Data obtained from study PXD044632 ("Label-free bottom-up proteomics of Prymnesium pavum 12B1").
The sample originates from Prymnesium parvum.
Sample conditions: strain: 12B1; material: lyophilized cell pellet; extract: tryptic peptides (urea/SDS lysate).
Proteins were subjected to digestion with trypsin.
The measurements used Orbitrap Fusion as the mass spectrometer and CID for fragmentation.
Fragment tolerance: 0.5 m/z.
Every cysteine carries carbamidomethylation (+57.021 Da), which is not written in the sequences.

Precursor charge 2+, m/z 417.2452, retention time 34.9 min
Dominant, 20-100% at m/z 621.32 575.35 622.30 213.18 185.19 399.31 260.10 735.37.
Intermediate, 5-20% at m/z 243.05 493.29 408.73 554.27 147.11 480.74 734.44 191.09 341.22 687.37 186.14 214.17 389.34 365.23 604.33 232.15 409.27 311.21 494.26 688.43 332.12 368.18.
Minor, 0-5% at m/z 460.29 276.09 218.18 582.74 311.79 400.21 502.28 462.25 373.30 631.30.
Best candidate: VLQQFAK, probability 99%
Formula: C39H64N10O10; Monoisotopic mass: 832.4807 Da; Precursor mass error: -5.8 ppm; Matched intensity: 44%; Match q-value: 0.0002; Protein match: Translocon-associated protein subunit alpha (AB1Y20_013325, A0AB34ILE1); Species: Prymnesium parvum; Residues whose order the peaks leave open: none
Peak annotations: 147.11 y1; 185.19 a2; 213.18 b2; 218.18 y2; 311.21 y5++; 341.22 b3; 365.23 y3; 493.29 y4; 494.26 y4 isotope; 604.33 y5-NH3; 621.32 y5; 687.37 b6; 734.44 y6